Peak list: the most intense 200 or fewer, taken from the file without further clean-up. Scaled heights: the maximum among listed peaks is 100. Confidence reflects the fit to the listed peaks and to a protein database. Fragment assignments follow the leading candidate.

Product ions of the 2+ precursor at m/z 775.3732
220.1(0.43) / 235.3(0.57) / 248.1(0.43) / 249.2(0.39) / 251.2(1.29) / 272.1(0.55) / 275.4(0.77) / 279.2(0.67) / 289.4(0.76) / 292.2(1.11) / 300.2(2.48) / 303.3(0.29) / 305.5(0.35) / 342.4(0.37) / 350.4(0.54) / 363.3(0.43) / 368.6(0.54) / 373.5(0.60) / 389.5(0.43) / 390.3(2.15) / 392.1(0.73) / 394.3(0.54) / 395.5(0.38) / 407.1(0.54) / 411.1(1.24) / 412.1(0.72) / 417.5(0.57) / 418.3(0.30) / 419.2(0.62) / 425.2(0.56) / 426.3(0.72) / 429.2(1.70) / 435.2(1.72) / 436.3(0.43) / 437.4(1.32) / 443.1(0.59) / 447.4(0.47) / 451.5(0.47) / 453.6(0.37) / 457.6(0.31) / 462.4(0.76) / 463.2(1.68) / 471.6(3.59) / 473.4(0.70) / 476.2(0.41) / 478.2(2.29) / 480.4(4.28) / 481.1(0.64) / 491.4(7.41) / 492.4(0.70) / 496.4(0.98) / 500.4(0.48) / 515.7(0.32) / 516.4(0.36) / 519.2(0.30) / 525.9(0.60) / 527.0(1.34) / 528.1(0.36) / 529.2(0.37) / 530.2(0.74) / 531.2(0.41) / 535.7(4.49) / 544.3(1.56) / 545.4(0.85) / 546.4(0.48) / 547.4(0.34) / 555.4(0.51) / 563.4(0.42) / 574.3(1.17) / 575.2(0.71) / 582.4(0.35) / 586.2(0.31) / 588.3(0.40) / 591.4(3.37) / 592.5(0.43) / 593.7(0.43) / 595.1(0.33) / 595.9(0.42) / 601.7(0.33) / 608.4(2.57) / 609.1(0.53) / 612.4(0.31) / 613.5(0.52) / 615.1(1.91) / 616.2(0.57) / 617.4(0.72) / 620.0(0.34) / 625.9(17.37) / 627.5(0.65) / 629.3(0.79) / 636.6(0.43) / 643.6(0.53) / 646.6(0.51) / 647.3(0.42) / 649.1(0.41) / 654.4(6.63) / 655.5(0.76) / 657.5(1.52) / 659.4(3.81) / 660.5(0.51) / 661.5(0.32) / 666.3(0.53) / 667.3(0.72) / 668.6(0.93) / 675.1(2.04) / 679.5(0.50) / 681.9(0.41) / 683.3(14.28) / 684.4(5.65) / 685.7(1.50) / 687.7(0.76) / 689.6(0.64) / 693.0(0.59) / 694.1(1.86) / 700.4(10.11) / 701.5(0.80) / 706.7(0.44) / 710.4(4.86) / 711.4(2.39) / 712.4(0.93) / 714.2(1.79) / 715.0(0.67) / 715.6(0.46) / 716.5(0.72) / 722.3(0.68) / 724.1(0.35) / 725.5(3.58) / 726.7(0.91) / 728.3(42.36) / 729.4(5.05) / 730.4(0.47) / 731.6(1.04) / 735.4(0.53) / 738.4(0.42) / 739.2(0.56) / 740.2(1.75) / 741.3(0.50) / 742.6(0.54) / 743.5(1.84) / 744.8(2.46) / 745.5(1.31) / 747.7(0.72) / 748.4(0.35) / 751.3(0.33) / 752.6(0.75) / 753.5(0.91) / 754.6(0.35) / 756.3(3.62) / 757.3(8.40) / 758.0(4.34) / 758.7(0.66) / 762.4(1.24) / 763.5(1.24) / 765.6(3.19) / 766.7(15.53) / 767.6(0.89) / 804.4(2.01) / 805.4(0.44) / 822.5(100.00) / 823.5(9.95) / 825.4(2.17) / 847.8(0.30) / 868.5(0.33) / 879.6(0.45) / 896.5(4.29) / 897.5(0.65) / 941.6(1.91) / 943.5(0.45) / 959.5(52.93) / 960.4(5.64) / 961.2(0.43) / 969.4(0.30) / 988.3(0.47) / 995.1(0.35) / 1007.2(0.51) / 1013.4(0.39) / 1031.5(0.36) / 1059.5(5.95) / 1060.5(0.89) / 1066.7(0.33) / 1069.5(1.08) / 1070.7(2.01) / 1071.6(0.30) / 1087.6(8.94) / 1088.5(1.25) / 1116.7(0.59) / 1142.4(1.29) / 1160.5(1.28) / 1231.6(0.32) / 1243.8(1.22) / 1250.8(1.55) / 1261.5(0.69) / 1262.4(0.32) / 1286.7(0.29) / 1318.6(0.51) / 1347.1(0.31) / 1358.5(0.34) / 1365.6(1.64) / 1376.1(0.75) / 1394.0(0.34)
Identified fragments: y8 at 822.5; y9 at 959.5; b6 at 728.3; y11^2 at 625.9; prec-H2O^2 at 766.7; y12^2 at 683.3; a6 at 700.4; y8 isotope at 823.5; y10 at 1087.6; y5 at 491.4; y6 at 654.4; b9 at 1059.5; y9 isotope at 960.4; b6 isotope at 729.4; b6-H2O at 710.4; b8 at 896.5; y9^2 at 480.4; y7 at 725.5; b5 at 591.4; b3 at 300.2; b7 at 825.4; y4 at 390.3; y8-H2O at 804.4; y10-NH3 at 1070.7; y10 isotope at 1088.5; b9 isotope at 1060.5; y6 isotope at 655.5; y5 isotope at 492.4; b8 isotope at 897.5; y8-H2O isotope at 805.4; b5 isotope at 592.5; y10-NH3 isotope at 1071.6
Shortlist:
1. ALDYQHPAYTTGGR - 99%
Modified residues: none | Precursor mass error: -0.2 ppm | Share of listed intensity explained: 69% | Bonds covered: 9 of 13 | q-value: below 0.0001 | From protein: Ecp2 effector protein-like domain-containing protein (HYQ45_004070, A0A8I2ZTS7) | Protein's organism: Verticillium longisporum | Neutral mass: 1548.732 Da | Order not fixed by the main ion series: A1-L2, T11-R14

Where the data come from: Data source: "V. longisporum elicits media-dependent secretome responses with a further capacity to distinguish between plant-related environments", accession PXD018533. The sample is from Verticillium longisporum. Recorded for this sample: strain: Vl43; material: culture supernatant (exoproteome); medium: simulated xylem medium; time: 4 days in test medium after 4 days pre-culture. The proteins were cleaved with trypsin. The fragmentation method was CID, and the measurements were made on LTQ Orbitrap Velos. Fragment masses are of low resolution, good to about 0.5 m/z.